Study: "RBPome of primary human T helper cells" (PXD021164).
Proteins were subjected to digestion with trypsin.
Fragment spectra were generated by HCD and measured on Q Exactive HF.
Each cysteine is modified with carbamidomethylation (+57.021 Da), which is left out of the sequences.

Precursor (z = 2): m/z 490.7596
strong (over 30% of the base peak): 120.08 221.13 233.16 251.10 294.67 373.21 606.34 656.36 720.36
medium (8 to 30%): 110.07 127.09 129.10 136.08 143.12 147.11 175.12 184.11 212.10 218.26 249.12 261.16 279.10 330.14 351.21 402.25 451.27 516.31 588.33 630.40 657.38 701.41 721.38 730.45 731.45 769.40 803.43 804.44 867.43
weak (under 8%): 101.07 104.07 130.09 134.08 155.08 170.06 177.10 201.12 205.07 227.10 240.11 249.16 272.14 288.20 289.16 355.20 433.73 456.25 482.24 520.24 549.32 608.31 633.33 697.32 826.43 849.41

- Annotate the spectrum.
  147.11 is y1 | 373.21 is y3 | 520.24 is y4 | 633.33 is y5 | 720.36 is y6 | 867.43 is y7 | 261.16 is b2 | 608.31 is b5 | 129.10 is y1-H2O | 130.09 is y1-NH3 | 355.20 is y3-H2O | 456.25 is y4-CH4SO | 656.36 is y6-CH4SO | 803.43 is y7-CH4SO | 849.41 is y7-H2O | 233.16 is a2 | 482.24 is precursor-NH3++ | 120.08 is imm. F

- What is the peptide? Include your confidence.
  IFSLM[Oxidation]PEK (secure, 99%)

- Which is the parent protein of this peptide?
  Small ribosomal subunit protein mS39 (PTCD3, Q96EY7), residues 247 to 254.

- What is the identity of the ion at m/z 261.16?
  mz=261.16; ion=b2; description=the first 2 residues (IF), charge 1+

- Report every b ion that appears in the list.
  b2 and b5.